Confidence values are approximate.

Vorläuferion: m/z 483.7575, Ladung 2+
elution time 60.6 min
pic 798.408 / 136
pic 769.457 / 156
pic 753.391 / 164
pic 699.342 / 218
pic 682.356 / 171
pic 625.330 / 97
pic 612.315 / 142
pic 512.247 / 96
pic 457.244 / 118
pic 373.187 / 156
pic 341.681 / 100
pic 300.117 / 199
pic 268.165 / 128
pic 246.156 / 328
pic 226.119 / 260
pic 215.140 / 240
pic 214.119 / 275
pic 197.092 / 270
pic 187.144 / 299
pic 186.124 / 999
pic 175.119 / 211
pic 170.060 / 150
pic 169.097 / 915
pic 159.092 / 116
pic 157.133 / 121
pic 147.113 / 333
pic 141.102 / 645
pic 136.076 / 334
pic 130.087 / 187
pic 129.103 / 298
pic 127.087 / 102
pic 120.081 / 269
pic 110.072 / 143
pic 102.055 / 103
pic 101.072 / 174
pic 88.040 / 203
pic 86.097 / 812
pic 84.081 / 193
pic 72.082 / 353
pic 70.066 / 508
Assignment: PAVSPPGDAR [medium, 80%]; alternatively NVAPQFYK [very low, 10%]
Peak identities (first sequence): 169.097 -> b2; 141.102 -> a2; 70.066 -> immonium P; 72.082 -> immonium V; 246.156 -> y2; 699.342 -> y7; 175.119 -> y1; 88.040 -> immonium D; 612.315 -> y6; 798.408 -> y8; 268.165 -> b3

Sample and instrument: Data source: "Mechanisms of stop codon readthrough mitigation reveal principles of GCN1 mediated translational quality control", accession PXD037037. The study covers Caenorhabditis elegans and Homo sapiens. Proteolytic enzyme: trypsin. Tandem mass spectra were obtained on Q Exactive HF by means of HCD fragmentation.